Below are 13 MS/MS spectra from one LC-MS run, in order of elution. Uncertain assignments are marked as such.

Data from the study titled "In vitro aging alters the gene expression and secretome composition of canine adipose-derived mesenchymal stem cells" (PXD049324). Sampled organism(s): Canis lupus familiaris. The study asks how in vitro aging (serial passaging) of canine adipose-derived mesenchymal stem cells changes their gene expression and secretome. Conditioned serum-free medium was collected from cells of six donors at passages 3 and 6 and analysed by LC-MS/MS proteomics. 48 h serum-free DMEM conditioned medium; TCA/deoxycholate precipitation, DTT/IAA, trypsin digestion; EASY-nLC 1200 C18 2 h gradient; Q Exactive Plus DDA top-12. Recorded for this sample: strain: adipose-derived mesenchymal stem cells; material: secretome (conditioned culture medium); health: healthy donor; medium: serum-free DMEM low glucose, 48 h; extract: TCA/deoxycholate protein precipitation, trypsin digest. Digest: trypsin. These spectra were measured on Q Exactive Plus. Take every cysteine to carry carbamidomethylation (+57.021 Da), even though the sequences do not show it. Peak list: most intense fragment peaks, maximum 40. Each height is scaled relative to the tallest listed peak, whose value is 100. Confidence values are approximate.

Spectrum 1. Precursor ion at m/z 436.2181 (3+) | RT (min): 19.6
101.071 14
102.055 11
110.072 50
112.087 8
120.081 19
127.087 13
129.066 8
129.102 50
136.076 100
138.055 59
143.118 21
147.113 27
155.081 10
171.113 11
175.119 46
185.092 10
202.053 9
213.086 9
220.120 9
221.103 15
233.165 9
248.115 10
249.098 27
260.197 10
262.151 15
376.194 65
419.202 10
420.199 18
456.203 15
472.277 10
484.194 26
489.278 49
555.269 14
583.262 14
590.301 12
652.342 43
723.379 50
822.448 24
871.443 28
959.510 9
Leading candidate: AM(+15.99)QHVAYLNSR with an M+1 precursor, very high
Elemental formula: C55H88N18O17S
Annotated peaks: y1+ = 175.119, y2+ = 262.151, y3+ = 376.194, y4+ = 489.278, y5+ = 652.342, y6+ = 723.379, y7+ = 822.448, y8+ = 959.510, b4+ = 484.194, b5+ = 583.262, b2-CH4SO+ = 155.081, b4-CH4SO+ = 420.199, b6-CH4SO+ = 590.301, a4+ = 456.203, a5+ = 555.269, internal-VA-CO = 143.118, internal-VA = 171.113, immonium Q = 101.071, immonium H = 110.072, immonium R-NH3 = 112.087, immonium Y = 136.076

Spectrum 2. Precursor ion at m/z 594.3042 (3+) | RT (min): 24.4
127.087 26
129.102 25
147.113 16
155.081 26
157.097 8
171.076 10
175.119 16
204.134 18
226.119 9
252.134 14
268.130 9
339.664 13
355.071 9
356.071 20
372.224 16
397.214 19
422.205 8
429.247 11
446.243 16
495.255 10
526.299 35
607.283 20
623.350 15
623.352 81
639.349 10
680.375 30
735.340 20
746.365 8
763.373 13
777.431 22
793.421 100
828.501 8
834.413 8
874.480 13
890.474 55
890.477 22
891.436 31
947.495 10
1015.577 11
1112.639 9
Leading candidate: VGPPGPSGNAGPP(+15.99)GPPGPAGK, moderate
Annotated peaks: y1+ = 147.113, y2+ = 204.134, y4+ = 372.224, y5+ = 429.247, y6+ = 526.299, y7+ = 623.350, y8+ = 680.375, y9+ = 793.421, y9++ = 397.214, y10+ = 890.474, y11+ = 947.495, b2+ = 157.097, b9+ = 763.373, b10+ = 834.413, b11+ = 891.436, a2+ = 129.102, internal-GP-CO = 127.087, internal-GP = 155.081, internal-P(+15.99)G = 171.076, internal-AGP = 226.119, internal-GPP = 252.134, internal-GPP(+15.99) = 268.130, internal-P(+15.99)GPPG = 422.205

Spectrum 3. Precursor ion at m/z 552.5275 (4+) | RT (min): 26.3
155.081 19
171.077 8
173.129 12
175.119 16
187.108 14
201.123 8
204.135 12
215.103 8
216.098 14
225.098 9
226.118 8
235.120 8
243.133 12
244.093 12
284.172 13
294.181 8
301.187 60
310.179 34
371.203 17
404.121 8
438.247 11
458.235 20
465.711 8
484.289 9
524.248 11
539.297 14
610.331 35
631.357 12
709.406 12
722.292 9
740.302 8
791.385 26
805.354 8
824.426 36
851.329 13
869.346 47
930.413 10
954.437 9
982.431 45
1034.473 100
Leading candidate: IPQHEM(+15.99)TEISTVDVATHPGK with an M+1 precursor, moderate or IP(+15.99)QHEMTEISTVDVATHPGK with an M+1 precursor, very low
The site of the modification is ambiguous.
Annotated peaks, taking the likeliest candidate: y2+ = 204.135, y3+ = 301.187, y4+ = 438.247, y5+ = 539.297, y6+ = 610.331, y7+ = 709.406, y8+ = 824.426, y11+++ = 371.203, b8+ = 982.431, y2-NH3+ = 187.108, a8+ = 954.437, internal-PQHEM(+15.99)T = 740.302

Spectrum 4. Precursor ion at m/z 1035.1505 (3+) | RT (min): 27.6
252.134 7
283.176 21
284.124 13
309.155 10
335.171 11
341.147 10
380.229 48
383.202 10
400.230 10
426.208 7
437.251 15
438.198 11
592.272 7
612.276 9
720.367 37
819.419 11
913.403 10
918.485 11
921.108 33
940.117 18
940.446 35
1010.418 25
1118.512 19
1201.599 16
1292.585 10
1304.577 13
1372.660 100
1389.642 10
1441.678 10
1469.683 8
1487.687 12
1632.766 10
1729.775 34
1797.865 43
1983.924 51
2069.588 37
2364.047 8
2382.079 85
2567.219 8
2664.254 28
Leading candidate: GPEGPPGKPGEDGEPGRN(+0.98)GNPGEVGFAGSPGAR with an M+2 precursor, high
Elemental formula: C130H197N41O48
Annotated peaks: y4+ = 400.230, y9+ = 819.419, y10+ = 918.485, y13+ = 1201.599, y15+ = 1372.660, y16+ = 1487.687, y19+ = 1797.865, y21+ = 1983.924, y25+ = 2382.079, y27+ = 2567.219, y28+ = 2664.254, b3+ = 284.124, b4+ = 341.147, b5+ = 438.198, b7+ = 592.272, b8+ = 720.367, b12+ = 1118.512, b14+ = 1304.577, b18+ = 1729.775, y4-NH3+ = 383.202, y16-H2O+ = 1469.683, y25-H2O+ = 2364.047, internal-GPP = 252.134, internal-PGK = 283.176, internal-GPPG = 309.155, internal-PPGK = 380.229, internal-PGRN(+0.98) = 426.208, internal-PGKPG = 437.251

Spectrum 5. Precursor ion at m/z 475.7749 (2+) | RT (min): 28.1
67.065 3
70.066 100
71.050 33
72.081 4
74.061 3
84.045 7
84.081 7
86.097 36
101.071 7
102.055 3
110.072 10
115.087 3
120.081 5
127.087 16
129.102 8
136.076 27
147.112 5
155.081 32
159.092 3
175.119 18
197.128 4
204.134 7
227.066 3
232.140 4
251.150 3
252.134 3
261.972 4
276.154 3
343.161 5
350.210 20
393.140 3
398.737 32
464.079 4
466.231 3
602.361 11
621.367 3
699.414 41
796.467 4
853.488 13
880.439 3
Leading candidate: PGPPGSIGIR, very high
Elemental formula: C42H71N13O12
Annotated peaks: y1+ = 175.119, y6+ = 602.361, y7+ = 699.414, y7++ = 350.210, y8+ = 796.467, y8++ = 398.737, y9+ = 853.488, b2+ = 155.081, b3+ = 252.134, a2+ = 127.087, immonium P = 70.066, immonium L/I = 86.097

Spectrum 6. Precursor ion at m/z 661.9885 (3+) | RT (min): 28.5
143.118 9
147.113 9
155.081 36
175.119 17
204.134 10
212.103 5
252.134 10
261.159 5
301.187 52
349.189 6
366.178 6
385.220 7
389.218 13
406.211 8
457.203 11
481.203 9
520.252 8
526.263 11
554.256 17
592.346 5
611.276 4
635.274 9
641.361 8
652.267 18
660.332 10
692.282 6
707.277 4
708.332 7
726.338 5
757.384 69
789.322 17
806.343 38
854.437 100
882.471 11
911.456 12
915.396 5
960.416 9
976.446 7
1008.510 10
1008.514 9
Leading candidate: GLPGPPGNN(+0.98)GNPGPPGSSGAPGK, moderate or GLPGPPGN(+0.98)NGNPGPPGSSGAPGK, very low or GLPGPPGNNGN(+0.98)PGPPGSSGAPGK, very low
The site of the modification is ambiguous.
Annotated peaks, taking the likeliest candidate: y1+ = 147.113, y2+ = 204.134, y3+ = 301.187, y8+ = 660.332, y9+ = 757.384, y10+ = 854.437, y11+ = 911.456, y12+ = 1008.510, b11+ = 976.446, a2+ = 143.118, internal-PG = 155.081, internal-NP = 212.103, internal-PGP = 252.134, internal-PGPP = 349.189, internal-PPGN = 366.178, internal-PGPPG = 406.211, internal-PGSSGA = 457.203, internal-PPGNN(+0.98) = 481.203, internal-PGPPGN = 520.252

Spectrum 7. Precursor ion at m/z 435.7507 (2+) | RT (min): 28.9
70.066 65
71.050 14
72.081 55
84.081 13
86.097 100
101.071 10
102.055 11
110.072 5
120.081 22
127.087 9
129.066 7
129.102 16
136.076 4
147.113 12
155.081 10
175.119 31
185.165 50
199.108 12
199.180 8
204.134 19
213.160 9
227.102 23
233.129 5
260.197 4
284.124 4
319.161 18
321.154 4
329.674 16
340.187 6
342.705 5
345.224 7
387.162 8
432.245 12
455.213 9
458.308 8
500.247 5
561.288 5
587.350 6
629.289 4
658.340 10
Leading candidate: GAGPELGLR with an M+1 precursor, moderate
Annotated peaks: y1+ = 175.119, y3+ = 345.224, y4+ = 458.308, y5+ = 587.350, y6++ = 342.705, b2+ = 129.066, a2+ = 101.071, internal-GPE = 284.124, internal-PEL = 340.187, immonium P = 70.066, immonium L/I = 86.097, immonium E = 102.055

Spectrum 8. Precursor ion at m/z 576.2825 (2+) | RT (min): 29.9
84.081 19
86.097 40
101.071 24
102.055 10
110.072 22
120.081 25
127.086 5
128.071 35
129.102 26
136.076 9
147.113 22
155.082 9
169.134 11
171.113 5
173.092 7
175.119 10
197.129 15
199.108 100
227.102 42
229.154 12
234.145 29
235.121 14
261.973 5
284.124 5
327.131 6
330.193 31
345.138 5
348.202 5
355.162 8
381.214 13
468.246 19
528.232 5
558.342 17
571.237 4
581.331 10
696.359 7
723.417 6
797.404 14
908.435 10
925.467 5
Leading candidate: (+26.02)-AEQTDLSFSK, high
Annotated peaks: y1+ = 147.113, y2+ = 234.145, y3+ = 381.214, y4+ = 468.246, y5+ = 581.331, y6+ = 696.359, y7+ = 797.404, y8+ = 925.467, b2+ = 227.102, b3+ = 355.162, b5+ = 571.237, y1-H2O+ = 129.102, y8-NH3+ = 908.435, a2+ = 199.108, internal-QTD-H2O = 327.131, internal-QTD = 345.138, immonium K-NH3 = 84.081, immonium L/I = 86.097, immonium Q = 101.071, immonium E = 102.055, immonium F = 120.081

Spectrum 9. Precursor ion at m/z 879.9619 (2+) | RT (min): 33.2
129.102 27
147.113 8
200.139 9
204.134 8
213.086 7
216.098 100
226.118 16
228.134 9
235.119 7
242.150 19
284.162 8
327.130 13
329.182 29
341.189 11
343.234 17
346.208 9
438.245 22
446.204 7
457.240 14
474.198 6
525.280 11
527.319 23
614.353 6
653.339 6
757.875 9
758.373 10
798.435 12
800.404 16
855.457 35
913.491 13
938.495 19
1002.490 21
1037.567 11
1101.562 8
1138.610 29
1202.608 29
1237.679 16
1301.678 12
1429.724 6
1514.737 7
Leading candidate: TNIQVTVM(+15.99)GPSSPSPVK with an M+1 precursor, very high
Elemental formula: C75H128N20O26S
Annotated peaks: y1+ = 147.113, y3+ = 343.234, y5+ = 527.319, y6+ = 614.353, y8+ = 798.435, y9+ = 855.457, y10+ = 1002.490, y11+ = 1101.562, y12+ = 1202.608, y13+ = 1301.678, y14+ = 1429.724, b2+ = 216.098, b3+ = 329.182, b4+ = 457.240, y1-H2O+ = 129.102, y10-CH4SO+ = 938.495, y11-CH4SO+ = 1037.567, y12-CH4SO+ = 1138.610, y13-CH4SO+ = 1237.679, internal-NI-CO = 200.139, internal-NI = 228.134, internal-IQ = 242.150, internal-SPV = 284.162

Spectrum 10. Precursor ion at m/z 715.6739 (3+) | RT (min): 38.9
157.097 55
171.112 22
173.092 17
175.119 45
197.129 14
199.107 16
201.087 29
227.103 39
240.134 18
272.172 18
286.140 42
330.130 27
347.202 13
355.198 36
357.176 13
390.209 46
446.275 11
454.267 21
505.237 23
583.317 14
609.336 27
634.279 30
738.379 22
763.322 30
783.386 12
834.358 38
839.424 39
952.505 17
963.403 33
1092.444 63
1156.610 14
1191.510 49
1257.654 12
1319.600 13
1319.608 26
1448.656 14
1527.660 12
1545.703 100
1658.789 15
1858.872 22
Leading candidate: GVEAEIPEKVEEAEEDSQR with an M+1 precursor, very high
Elemental formula: C88H142N24O38
Annotated peaks: y1+ = 175.119, y3+ = 390.209, y4+ = 505.237, y5+ = 634.279, y6+ = 763.322, y7+ = 834.358, y8+ = 963.403, y9+ = 1092.444, y10+ = 1191.510, y11+ = 1319.608, y12+ = 1448.656, y13+ = 1545.703, y14+ = 1658.789, y16+ = 1858.872, b2+ = 157.097, b3+ = 286.140, b4+ = 357.176, internal-EA-CO = 173.092, internal-PE-CO = 199.107, internal-EA = 201.087, internal-PE = 227.103, internal-EAE = 330.130, internal-PEK = 355.198, internal-PEKV = 454.267

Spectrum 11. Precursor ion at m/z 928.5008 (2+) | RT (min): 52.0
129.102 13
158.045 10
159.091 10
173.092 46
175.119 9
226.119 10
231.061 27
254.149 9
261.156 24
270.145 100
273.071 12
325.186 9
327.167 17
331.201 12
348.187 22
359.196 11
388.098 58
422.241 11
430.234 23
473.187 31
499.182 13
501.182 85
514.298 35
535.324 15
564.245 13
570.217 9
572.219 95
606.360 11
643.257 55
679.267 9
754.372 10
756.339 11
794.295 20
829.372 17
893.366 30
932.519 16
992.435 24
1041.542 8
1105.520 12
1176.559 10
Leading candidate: GLPGVAGSVGEPGPLGIAGPPG, low
Annotated peaks: y2+ = 173.092, y3+ = 270.145, y4+ = 327.167, y11+ = 932.519, b4+ = 325.186

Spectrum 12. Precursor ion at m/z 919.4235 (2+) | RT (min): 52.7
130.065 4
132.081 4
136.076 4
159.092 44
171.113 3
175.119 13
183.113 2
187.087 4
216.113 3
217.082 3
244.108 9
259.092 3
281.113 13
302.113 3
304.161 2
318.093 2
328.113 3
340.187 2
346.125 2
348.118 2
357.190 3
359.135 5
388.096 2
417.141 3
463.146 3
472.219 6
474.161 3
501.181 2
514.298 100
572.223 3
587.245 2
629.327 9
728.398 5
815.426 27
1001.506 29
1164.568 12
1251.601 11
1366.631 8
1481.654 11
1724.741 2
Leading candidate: LGWDDSYWSVDPLER, very high
Elemental formula: C84H116N20O27
Annotated peaks: y1+ = 175.119, y2+ = 304.161, y4+ = 514.298, y5+ = 629.327, y6+ = 728.398, y7+ = 815.426, y8+ = 1001.506, y9+ = 1164.568, y10+ = 1251.601, y11+ = 1366.631, y12+ = 1481.654, y14+ = 1724.741, b2+ = 171.113, b3+ = 357.190, b4+ = 472.219, b5+ = 587.245, internal-GW-CO = 216.113, internal-GW = 244.108, internal-WD = 302.113, internal-DDS = 318.093, internal-PLE = 340.187, internal-GWD = 359.135, internal-WDD = 417.141, internal-GWDD = 474.161, immonium Y = 136.076, immonium W = 159.092

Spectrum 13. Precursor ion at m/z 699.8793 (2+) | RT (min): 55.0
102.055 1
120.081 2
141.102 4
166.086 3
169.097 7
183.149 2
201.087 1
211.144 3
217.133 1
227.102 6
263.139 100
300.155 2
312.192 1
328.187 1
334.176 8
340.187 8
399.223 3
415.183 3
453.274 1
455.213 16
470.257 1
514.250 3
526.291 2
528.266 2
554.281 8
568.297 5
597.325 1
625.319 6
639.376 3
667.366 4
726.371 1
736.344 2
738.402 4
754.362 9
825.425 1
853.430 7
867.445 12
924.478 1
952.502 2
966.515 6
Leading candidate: IPELDVAEVVAPF, very high
Elemental formula: C66H103N13O20
Annotated peaks: y1+ = 166.086, y2+ = 263.139, y3+ = 334.176, b2+ = 211.144, b3+ = 340.187, b4+ = 453.274, b5+ = 568.297, b6+ = 667.366, b7+ = 738.402, b8+ = 867.445, b9+ = 966.515, a2+ = 183.149, a3+ = 312.192, internal-AP-CO = 141.102, internal-AP = 169.097, internal-AE = 201.087, internal-PE = 227.102, internal-VAE = 300.155, internal-LDV = 328.187, internal-LDVA = 399.223, internal-DVAE = 415.183, internal-PELD = 455.213, internal-PELDV = 554.281, internal-PELDVA = 625.319, immonium E = 102.055, immonium F = 120.081